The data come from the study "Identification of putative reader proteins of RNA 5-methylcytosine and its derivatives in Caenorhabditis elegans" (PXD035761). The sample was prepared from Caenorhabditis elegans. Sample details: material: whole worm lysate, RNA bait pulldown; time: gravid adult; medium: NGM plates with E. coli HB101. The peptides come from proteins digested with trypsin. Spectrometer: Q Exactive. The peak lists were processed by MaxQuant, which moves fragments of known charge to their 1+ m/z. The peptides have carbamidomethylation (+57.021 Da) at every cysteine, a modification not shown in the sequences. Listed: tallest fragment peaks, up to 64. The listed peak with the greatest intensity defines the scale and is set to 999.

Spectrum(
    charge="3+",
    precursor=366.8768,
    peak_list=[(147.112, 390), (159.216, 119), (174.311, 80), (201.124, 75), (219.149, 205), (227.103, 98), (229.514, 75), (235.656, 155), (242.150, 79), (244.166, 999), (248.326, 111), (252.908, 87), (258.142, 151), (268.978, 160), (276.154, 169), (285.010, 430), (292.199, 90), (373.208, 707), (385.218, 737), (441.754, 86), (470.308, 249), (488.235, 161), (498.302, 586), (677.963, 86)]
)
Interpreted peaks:
y1	147.112
y2	276.154
y3	373.208
y4	488.235
b3	385.218
b4	498.302
y2-H2O	258.142
a4	470.308
PE internal	227.103
Leading candidate: IRDLLDPEK (99%)
Chemical formula: C48H83N13O16
Calculated monoisotopic mass: 1097.6081 Da
Protein: Kinesin heavy chain (unc-116, P34540)
Neutral mass: 1097.609 Da
Residues whose order the peaks leave open: I1-D3